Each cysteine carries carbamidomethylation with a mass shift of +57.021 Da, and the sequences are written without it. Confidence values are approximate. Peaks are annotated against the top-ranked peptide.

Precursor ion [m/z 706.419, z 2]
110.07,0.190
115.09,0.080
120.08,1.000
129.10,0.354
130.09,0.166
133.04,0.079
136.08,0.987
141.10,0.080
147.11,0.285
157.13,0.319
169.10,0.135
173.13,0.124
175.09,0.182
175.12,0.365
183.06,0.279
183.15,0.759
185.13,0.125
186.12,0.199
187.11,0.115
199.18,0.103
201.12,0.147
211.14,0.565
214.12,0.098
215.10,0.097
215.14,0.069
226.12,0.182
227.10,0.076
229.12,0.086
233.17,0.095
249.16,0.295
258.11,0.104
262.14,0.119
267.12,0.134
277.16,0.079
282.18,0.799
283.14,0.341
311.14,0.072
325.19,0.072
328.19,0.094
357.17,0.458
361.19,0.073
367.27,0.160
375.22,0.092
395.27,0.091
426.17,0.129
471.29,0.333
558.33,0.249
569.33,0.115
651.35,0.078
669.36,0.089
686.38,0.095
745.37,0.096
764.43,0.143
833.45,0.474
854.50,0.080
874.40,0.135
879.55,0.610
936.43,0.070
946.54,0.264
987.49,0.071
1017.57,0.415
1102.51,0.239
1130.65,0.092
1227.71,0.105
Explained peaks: {"y1": 147.11, "y5": 471.29, "y6": 558.33, "y7": 686.38, "y8": 833.45, "y9": 946.54, "y10": 1017.57, "y11": 1130.65, "y12": 1227.71, "b2": 185.13, "b3": 282.18, "b4": 395.27, "y1-H2O": 129.10, "y1-NH3": 130.09, "y7-NH3": 669.36, "a2": 157.13, "a4": 367.27, "PAG internal": 226.12, "PAGV internal": 325.19, "imm. F": 120.08}
Peptide candidates:
#1 AIPLAIFQSPAGVK (confidence 99%)
PTMs: none
Explained intensity: 40%
Precursor neutral mass: 1410.823 Da

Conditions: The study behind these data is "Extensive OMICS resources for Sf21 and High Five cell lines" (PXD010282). The study covers Spodoptera frugiperda and Trichoplusia ni. The protein sample was treated with trypsin for digestion. Fragments with a clear isotope pattern were recalculated as singly charged ions.